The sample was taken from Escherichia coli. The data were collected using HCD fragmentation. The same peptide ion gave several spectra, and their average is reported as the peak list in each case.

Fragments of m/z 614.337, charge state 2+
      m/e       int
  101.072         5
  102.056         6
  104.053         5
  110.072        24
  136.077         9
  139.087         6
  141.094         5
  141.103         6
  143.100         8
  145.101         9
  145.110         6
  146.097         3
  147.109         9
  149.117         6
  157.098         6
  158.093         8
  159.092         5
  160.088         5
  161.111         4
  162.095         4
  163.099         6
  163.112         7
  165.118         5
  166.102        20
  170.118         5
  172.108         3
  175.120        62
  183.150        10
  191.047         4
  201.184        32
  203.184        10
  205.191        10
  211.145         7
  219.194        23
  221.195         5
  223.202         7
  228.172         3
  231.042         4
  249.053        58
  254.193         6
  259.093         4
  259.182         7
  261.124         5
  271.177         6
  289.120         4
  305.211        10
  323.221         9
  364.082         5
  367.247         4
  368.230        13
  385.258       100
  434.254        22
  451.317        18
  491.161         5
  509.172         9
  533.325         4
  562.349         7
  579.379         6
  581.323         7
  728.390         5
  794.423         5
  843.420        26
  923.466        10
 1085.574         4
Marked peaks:
175.12,y_1
385.26,y_3
794.42,y_6
434.25,b_1
581.32,b_2
728.39,b_3
843.42,b_4
158.09,y_1-NH3
271.18,y_2-NH3
367.25,y_3-H2O
368.23,y_3-NH3
102.06,imm(E)
305.21,intact tag
Suggested sequence: (+304.21)-EFFDPLR
Chance of being right: 98%
Intensity explained: 38%
Cleavages seen: 5 of 6
Protein match: Uncharacterized protein YjjU (yjjU, P39407)
Location: 90-96
Organism: Escherichia coli